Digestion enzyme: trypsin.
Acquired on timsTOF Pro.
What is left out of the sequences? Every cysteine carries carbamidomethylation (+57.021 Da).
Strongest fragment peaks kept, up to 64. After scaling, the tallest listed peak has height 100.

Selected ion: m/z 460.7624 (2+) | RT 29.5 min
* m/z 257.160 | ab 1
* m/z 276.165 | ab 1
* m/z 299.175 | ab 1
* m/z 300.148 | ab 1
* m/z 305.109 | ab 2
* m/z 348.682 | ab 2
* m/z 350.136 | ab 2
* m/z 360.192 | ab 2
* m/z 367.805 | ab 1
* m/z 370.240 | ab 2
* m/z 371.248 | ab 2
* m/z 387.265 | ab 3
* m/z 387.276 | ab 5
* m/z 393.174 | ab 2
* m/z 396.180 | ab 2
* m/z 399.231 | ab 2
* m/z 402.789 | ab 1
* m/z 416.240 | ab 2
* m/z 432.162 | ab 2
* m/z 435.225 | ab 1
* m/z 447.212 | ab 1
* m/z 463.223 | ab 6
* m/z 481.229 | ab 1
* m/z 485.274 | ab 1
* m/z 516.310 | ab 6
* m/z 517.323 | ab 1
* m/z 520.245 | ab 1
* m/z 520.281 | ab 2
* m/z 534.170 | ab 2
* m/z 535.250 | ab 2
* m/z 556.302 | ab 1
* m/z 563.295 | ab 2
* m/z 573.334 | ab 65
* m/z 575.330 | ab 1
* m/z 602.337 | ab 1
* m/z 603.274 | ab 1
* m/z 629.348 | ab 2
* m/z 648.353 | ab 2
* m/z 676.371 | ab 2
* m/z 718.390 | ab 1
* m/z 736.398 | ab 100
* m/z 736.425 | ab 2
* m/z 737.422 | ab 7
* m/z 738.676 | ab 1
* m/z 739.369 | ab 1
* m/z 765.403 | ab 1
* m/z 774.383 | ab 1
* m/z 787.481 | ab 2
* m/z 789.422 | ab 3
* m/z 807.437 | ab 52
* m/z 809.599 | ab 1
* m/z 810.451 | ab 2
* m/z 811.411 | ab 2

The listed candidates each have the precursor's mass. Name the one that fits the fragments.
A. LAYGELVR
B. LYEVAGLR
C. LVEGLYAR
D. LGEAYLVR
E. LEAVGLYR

Selected: A, LAYGELVR.

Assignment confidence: 99%
Peak assignments: y2-NH3 257.160; int YGE 350.136; y6-NH3++ 360.192; y3-NH3 370.240; y3 387.276; y4 516.310; y5-NH3 556.302; y5 573.334; y6-H2O 718.390; y6 736.398; y7-H2O 789.422; y7 807.437